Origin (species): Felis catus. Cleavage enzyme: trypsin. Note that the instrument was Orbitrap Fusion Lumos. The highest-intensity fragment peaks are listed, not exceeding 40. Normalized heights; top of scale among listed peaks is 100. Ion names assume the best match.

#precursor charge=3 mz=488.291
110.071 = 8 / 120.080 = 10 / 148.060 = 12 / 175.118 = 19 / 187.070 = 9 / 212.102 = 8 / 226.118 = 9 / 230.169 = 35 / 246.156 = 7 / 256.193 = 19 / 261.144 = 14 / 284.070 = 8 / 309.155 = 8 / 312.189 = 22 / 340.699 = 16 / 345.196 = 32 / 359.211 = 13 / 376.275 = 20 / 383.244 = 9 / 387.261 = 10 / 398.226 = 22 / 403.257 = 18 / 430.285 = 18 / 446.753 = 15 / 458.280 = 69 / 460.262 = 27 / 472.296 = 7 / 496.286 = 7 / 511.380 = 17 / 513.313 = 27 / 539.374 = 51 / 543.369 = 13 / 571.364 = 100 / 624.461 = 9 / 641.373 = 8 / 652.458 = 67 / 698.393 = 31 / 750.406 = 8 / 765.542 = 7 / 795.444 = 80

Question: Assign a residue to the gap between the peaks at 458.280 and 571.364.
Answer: It works out to 113.084, which fits leucine or isoleucine (L/I) (residue mass 113.084).

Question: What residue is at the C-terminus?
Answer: R = arginine.

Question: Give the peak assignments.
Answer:
- y1 +R, 175.12
- y5, 513.31
- y7 +GA, 641.37
- y8 +G, 698.39
- y9 +P, 795.44
- y9^2, 398.23
- y10^2 +P, 446.75
- b1 +(tmt)-D, 345.20
- b2 +L, 458.28
- b3 +L, 571.36
- y5-17, 496.29
- a2, 430.29
- a3, 543.37
- int. PGG, 212.10
- int. GAP, 226.12
- int. PPGG, 309.16
- intact tag, 230.17

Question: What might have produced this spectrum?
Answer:
  (tmt)-DLLPPGGAPAGLR	secure, 99%

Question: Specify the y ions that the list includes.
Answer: y1, y5, y7, y8, y9 and y10.

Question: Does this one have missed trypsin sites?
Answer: Zero missed sites.